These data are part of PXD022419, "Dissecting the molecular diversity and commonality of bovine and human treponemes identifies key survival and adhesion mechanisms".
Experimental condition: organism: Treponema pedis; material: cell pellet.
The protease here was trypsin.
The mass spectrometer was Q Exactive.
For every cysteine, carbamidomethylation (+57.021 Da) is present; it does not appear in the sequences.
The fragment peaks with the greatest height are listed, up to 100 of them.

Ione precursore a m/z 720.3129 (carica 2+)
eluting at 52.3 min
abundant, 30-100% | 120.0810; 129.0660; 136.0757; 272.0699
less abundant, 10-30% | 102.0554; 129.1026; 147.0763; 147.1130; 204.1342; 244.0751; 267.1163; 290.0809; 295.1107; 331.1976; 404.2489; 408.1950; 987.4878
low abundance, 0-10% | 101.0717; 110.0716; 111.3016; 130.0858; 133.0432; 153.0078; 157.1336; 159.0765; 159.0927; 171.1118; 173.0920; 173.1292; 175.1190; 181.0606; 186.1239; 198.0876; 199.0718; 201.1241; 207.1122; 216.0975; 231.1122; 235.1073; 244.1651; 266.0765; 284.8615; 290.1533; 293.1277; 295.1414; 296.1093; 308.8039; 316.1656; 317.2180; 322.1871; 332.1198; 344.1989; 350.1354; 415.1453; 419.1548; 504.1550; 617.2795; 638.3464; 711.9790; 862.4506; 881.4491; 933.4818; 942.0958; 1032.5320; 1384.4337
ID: ECYSFDSFSIGK, secure
Modifications: only the fixed ones
Molecular formula: C64H90N14O22S
Calculated monoisotopic mass: 1438.6075 Da
Error: +2.6 ppm
Matched intensity: 50%
From protein: Uncharacterized protein (TPE_2434, S6A1U2)
Protein positions: 155-166
Neutral mass: 1438.611 Da
Annotation: 136.08 -> imm. Y, 120.08 -> imm. F, 272.07 -> b2-H2O, 204.13 -> y2, 129.10 -> y1-H2O, 102.06 -> a1, 404.25 -> y4, 147.11 -> y1, 290.08 -> b2, 987.49 -> y9, 350.14 -> int SFD, 133.04 -> imm. C(cam), 317.22 -> y3, 186.12 -> y2-H2O, 235.11 -> int SF, 638.35 -> y6, 201.12 -> int SI, 207.11 -> int SF-CO, 173.13 -> int SI-CO, 171.11 -> int IG, 130.09 -> y1-NH3